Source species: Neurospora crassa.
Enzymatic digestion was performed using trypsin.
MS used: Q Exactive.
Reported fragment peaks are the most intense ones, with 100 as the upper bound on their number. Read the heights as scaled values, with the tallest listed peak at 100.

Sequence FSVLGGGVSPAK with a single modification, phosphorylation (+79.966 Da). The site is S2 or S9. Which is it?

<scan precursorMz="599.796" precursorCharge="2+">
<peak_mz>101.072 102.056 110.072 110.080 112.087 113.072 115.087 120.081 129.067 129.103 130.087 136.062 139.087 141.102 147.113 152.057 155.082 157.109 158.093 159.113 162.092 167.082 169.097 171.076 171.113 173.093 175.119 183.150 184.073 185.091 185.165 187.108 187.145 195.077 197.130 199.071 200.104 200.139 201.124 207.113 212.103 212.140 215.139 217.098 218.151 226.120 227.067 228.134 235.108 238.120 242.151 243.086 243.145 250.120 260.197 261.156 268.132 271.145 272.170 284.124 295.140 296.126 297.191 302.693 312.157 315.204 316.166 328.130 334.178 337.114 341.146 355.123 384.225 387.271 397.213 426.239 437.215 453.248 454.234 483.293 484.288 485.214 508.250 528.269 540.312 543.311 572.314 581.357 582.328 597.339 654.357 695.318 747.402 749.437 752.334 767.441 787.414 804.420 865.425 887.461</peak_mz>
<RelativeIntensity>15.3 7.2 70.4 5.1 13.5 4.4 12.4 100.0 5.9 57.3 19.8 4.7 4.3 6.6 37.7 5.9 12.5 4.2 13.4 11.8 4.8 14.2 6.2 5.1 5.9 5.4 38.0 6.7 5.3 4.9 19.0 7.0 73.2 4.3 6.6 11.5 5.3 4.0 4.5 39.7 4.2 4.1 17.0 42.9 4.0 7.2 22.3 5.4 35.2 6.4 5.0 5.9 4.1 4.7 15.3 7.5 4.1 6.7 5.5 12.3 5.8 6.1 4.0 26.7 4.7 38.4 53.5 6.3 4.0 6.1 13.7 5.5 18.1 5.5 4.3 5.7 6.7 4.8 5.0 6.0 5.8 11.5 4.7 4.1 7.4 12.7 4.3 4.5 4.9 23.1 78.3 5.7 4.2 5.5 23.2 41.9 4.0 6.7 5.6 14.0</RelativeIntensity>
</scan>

With the modification on S9 there is a fit to b2 at 235.108, y7 at 695.318 and y8 at 752.334; with it on S2 there is not. The site is S9: FSVLGGGVS(+79.97)PAK.

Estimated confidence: secure, 99%
Marked peaks: y1 at 147.113, y2 at 218.151, y3 at 315.204, y7 at 695.318, y8 at 752.334, y9 at 865.425, b2 at 235.108, b3 at 334.178, y1-18 at 129.103, y1-17 at 130.087, y2-18 at 200.139, y2-17 at 201.124, y3-18 at 297.191, y4-98 at 384.225, y5-98 at 483.293, y6-98 at 540.312, y7-98 at 597.339, y8-98 at 654.357, y9-98 at 767.441, b2-18 at 217.098, b3-18 at 316.166, a2 at 207.113, internal PA-28 at 141.102, internal SV-28 at 159.113, internal PA at 169.097, internal LG at 171.113, internal SV at 187.108, internal LGG at 228.134, F immonium at 120.081